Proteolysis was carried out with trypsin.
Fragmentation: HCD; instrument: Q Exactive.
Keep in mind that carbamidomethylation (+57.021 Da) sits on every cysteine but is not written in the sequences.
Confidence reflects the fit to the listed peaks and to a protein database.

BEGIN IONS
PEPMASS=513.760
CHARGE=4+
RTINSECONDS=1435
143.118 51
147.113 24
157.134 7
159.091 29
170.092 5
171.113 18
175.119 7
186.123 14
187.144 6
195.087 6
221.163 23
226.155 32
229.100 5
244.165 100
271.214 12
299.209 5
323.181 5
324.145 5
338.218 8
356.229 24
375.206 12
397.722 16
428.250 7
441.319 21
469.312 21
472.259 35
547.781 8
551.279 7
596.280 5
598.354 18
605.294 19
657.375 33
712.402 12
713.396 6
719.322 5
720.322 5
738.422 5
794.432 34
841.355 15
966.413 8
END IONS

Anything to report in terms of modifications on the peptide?
No, none.

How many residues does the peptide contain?
The peptide has 18 residues.

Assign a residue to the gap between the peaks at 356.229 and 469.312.
A difference of 113.083 is observed; it matches leucine or isoleucine (L/I), residue mass 113.084.

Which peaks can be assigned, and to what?
m/z 147.113: y1
m/z 244.165: y2
m/z 375.206: y3
m/z 472.259: y4
m/z 657.375: y6
m/z 794.432: y7
m/z 397.722: y7++
m/z 547.781: y9++
m/z 605.294: y10++
m/z 171.113: b2
m/z 299.209: b3
m/z 356.229: b4
m/z 469.312: b5
m/z 598.354: b6
m/z 712.402: b7
m/z 719.322: y12-NH3++
m/z 338.218: b4-H2O
m/z 226.155: b5-H2O++
m/z 143.118: a2
m/z 271.214: a3
m/z 441.319: a5
m/z 186.123: internal KG
m/z 195.087: internal HG
m/z 229.100: internal PM
m/z 323.181: internal HGK
m/z 324.145: internal WH
m/z 428.250: internal KGIE
m/z 159.091: immonium W

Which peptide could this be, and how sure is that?
GLKGIENMDNWHGKPMPK (0.99)

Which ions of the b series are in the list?
b2, b3, b4, b5, b6 and b7.

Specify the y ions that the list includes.
y1, y2, y3, y4, y6, y7, y9 and y10.

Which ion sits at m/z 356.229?
m/z 356.229 is identified as b4, representing the first 4 residues (GLKG), charge 1+.

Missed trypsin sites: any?
Cleavage did not occur after K3; the total is 1.